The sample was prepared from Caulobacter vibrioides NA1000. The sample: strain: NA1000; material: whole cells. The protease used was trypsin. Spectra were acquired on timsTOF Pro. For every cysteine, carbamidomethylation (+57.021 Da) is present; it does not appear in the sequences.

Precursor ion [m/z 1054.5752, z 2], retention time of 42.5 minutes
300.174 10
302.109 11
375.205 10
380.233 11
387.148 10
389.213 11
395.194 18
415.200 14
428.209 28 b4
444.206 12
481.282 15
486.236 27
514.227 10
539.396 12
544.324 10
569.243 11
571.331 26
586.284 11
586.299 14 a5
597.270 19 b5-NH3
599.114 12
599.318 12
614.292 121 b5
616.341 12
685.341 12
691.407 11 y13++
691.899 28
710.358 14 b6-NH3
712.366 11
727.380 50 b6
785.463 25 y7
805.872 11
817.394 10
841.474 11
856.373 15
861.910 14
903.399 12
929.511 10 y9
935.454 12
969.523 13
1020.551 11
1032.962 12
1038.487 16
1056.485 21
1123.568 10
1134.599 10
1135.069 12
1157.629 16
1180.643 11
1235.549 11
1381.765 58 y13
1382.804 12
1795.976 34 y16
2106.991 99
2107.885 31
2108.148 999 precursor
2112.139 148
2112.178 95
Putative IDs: {"AQIDWIPLEIGSVRPTQGK": 0.90}
Chemical formula: C95H154N26O28
Calculated mass: 2107.1426 Da
Error: -3.2 ppm
Matched intensity: 60%
Taxon: Caulobacter vibrioides